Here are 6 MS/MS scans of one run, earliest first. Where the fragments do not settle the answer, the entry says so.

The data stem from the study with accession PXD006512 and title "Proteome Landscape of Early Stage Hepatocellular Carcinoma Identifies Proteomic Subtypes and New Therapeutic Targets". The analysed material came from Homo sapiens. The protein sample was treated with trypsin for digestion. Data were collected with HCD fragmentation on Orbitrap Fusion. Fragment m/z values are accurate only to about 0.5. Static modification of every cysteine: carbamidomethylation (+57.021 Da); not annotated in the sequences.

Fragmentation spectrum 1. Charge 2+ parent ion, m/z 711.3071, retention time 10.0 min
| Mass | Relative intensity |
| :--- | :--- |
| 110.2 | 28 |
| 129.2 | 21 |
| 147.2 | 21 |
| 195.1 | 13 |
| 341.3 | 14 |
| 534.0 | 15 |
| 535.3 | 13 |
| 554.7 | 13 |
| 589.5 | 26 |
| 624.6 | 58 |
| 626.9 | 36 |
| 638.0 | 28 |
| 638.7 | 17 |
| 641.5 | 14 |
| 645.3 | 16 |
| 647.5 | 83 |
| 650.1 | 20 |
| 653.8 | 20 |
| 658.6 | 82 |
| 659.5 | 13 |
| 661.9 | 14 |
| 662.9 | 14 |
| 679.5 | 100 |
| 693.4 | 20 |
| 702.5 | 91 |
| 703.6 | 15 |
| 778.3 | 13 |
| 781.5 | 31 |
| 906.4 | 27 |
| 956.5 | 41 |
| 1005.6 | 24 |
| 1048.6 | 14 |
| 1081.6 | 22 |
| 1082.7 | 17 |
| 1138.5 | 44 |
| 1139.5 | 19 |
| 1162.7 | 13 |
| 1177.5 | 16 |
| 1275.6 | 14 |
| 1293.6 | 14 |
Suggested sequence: DETAVQDYHGHK with a sodium ion in place of a proton (+21.982 Da) (unlocalised)
Match confidence: 90%
Other candidates: none
Interpreted peaks:
110.2  immonium H
129.2  y1-H2O
147.2  y1
341.3  y3
589.5  y10²⁺
641.5  y5
653.8  y11²⁺
702.5  precursor-H2O²⁺
778.3  y6
781.5  b7
906.4  y7
1005.6  y8
1081.6  b9
1082.7  b9 13C
1138.5  b10
1139.5  b10 13C
1177.5  y10
1275.6  b11

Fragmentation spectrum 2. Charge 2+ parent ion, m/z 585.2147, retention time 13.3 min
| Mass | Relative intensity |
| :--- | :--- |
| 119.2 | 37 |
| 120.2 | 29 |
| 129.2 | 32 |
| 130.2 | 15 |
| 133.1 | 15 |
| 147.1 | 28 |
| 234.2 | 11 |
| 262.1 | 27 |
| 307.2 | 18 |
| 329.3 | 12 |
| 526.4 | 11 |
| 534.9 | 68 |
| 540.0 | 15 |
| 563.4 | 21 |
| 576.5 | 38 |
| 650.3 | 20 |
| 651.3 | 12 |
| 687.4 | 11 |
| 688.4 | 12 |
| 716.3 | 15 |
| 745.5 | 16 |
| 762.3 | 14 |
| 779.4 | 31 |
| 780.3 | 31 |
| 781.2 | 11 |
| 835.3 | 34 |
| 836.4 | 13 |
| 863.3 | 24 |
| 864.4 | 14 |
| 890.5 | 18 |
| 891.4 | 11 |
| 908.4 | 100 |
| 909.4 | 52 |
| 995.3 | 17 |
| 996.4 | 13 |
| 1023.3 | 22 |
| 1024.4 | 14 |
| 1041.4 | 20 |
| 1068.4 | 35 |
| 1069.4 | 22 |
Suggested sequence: no reliable match

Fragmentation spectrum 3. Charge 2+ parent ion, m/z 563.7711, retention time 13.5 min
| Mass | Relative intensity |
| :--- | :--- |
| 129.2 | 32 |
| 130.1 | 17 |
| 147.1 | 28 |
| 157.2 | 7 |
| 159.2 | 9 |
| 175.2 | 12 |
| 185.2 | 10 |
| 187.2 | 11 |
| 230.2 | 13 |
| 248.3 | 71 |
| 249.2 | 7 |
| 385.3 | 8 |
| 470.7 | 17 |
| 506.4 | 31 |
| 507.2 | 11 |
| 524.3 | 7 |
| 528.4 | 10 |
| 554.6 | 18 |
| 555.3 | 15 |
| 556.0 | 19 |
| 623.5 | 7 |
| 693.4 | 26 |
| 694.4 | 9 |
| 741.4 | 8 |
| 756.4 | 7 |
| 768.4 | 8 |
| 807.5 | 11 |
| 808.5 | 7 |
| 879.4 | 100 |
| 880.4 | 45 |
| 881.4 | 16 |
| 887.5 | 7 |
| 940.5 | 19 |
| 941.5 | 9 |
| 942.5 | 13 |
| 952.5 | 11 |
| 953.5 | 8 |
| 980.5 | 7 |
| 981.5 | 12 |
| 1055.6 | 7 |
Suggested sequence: ADGGTQVIDTK, carrying a sodium ion in place of a proton (+21.982 Da) at an undetermined site
Match confidence: 90%
Other candidates: none
Interpreted peaks:
129.2  y1-H2O
147.1  y1
159.2  a2
187.2  b2
230.2  y2-H2O
248.3  y2
385.3  y3
470.7  y9²⁺
528.4  y10²⁺
879.4  b9
880.4  b9 13C
940.5  y9
941.5  y9 13C
952.5  a10
980.5  b10
1055.6  y10

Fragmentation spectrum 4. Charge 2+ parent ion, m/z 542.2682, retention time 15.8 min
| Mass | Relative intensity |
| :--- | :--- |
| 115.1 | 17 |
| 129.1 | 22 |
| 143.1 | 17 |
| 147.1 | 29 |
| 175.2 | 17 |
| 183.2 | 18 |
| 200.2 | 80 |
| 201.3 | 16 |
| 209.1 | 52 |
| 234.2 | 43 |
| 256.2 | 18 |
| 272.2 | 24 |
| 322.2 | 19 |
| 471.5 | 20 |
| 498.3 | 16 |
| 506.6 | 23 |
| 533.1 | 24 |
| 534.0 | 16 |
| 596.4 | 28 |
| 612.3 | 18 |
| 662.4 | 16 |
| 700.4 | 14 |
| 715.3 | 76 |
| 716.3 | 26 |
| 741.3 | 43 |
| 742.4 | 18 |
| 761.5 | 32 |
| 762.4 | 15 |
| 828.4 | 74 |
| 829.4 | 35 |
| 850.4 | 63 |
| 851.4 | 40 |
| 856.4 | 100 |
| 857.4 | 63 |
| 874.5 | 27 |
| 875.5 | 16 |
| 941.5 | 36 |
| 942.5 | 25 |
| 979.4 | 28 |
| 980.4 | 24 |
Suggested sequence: AAIISAEGDSK plus a sodium ion in place of a proton (+21.982 Da), site not determined
Match confidence: 90%
Other candidates: none
Interpreted peaks:
115.1  a2
129.1  y1-H2O
143.1  b2
147.1  y1
234.2  y2
256.2  b3
471.5  y9²⁺
715.3  y7
716.3  y7 13C
828.4  y8
829.4  y8 13C
850.4  b9
851.4  b9 13C
941.5  y9
942.5  y9 13C

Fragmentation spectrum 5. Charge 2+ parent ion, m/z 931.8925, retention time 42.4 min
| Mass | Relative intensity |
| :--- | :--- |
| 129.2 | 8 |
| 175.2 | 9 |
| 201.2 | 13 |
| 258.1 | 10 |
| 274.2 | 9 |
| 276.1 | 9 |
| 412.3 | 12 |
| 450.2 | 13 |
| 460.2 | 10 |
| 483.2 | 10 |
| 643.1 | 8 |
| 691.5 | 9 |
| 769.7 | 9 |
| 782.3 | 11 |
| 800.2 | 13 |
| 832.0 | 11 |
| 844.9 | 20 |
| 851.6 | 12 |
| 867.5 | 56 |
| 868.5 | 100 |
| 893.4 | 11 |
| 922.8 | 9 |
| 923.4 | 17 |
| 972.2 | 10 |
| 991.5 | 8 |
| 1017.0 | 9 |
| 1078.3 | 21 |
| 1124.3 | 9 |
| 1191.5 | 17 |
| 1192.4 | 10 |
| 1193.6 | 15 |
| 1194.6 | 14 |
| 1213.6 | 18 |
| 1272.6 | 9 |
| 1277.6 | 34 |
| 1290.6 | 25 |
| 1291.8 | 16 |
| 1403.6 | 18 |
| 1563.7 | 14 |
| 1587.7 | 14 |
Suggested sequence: EAVCIVLSDDTCSDEK with a sodium ion in place of a proton (+21.982 Da) (unlocalised)
Match confidence: 90%
Other candidates: none
Interpreted peaks:
129.2  y1-H2O
201.2  b2
258.1  y2-H2O
276.1  y2
460.2  b4
782.3  y13²⁺
832.0  y14²⁺
867.5  y15²⁺
922.8  precursor-H2O²⁺
991.5  y8
1078.3  y9
1191.5  y10
1192.4  y10 13C
1272.6  y11-H2O
1290.6  y11
1291.8  y11 13C
1403.6  y12
1563.7  y13
1587.7  b14

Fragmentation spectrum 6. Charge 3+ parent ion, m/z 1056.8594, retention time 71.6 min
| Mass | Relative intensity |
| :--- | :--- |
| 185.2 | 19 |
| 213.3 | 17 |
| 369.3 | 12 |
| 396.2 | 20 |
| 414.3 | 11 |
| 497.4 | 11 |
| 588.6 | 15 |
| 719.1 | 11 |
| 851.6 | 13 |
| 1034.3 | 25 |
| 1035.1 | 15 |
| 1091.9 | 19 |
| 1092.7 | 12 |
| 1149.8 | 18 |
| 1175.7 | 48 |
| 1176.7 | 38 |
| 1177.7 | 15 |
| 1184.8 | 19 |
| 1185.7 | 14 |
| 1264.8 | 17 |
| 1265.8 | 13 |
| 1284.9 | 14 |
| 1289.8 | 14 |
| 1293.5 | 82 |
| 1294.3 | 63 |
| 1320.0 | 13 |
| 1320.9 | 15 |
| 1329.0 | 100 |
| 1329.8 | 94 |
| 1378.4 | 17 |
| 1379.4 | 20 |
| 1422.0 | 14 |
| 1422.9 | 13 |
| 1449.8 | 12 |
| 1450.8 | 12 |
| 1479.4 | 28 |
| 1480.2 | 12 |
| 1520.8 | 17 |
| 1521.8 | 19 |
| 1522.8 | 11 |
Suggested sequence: LVNSVAGCADDALAGLVACNPNLQLLQGHR and a sodium ion in place of a proton (+21.982 Da), position not fixed by the fragments
Match confidence: 90%
Other candidates: none
Interpreted peaks:
185.2  a2 or y3²⁺
213.3  b2
369.3  y3
396.2  b4-H2O
414.3  b4
497.4  y4
588.6  y10²⁺
719.1  b15²⁺
851.6  y7
1091.9  y20²⁺
1175.7  y10
1176.7  y10 13C
1184.8  y22²⁺
1264.8  y23²⁺
1289.8  y11
1293.5  y24²⁺
1329.0  y25²⁺
1378.4  y26²⁺
1422.0  y27²⁺
1449.8  y12
1450.8  y12 13C
1520.8  y13